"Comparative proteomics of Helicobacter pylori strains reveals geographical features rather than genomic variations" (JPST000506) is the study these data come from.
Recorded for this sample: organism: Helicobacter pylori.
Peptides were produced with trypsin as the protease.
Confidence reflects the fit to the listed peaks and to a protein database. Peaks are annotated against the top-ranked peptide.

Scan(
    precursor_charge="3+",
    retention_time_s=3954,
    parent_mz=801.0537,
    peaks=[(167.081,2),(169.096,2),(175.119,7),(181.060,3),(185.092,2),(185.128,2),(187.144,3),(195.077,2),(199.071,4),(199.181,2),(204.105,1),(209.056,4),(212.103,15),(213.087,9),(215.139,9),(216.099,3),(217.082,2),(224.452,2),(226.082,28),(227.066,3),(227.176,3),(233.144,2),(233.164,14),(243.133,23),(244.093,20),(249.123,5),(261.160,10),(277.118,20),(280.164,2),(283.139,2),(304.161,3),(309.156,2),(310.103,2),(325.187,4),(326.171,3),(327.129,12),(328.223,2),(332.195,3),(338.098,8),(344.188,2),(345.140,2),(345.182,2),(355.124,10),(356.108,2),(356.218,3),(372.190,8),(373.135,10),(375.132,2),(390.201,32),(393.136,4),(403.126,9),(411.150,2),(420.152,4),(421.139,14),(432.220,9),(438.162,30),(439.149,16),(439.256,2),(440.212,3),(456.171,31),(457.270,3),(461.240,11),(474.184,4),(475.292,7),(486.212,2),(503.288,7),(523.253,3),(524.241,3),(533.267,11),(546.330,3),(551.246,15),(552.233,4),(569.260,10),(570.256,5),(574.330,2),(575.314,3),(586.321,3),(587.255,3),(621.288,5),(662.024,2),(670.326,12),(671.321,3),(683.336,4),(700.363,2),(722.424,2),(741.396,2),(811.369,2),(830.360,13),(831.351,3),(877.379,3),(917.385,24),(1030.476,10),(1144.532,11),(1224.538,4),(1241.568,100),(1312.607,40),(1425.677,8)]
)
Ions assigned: y1+ at 175.12; y2+ at 304.16; y3+ at 432.22; y4+ at 533.27; y5+ at 670.33; y6+ at 830.36; y7+ at 917.39; y8+ at 1030.48; y9+ at 1144.53; y10+ at 1241.57; y10++ at 621.29; y11+ at 1312.61; y12+ at 1425.68; b2+ at 244.09; b3+ at 373.14; b4+ at 474.18; y10-NH3+ at 1224.54; b2-H2O+ at 226.08; b2-NH3+ at 227.07; b3-H2O+ at 355.12; b3-NH3+ at 356.11; b4-H2O+ at 456.17; b5-H2O+ at 569.26; a2+ at 216.10; a3+ at 345.14; internal AP at 169.10; internal IA at 185.13; internal TI-CO at 187.14; internal IL-CO at 199.18; internal PN at 212.10; internal TI at 215.14; internal IL at 227.18; internal FI-CO at 233.16; internal LE at 243.13; internal EF-CO at 249.12; internal FI at 261.16; internal EF at 277.12; internal APN at 283.14; internal PNL at 325.19; internal ETI-H2O at 326.17; internal TIL at 328.22; internal FIA at 332.20; internal ETI at 344.19; internal ILE at 356.22; internal LEF-H2O at 372.19; internal LEF at 390.20; internal ETIL at 457.27; internal EFIA at 461.24; internal ILEF at 503.29; b5-H2O+ iso1 at 570.26; y5+ iso1 at 671.32; y6+ iso1 at 831.35
Peptide call: ENETILEFIAPNLSC[+57.0215]HTQER
Reliability: 0.99
Other contenders: none close
Modified residues: carbamidomethylation on C15 | Elemental formula: C102H161N29O36S | Error: +0.5 ppm | Intensity explained: 73% | Cleavages seen: 15 of 19 | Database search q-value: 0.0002 | Neutral mass: 2400.139 Da | Order not shown by the fragments: E1-N2, I5-F8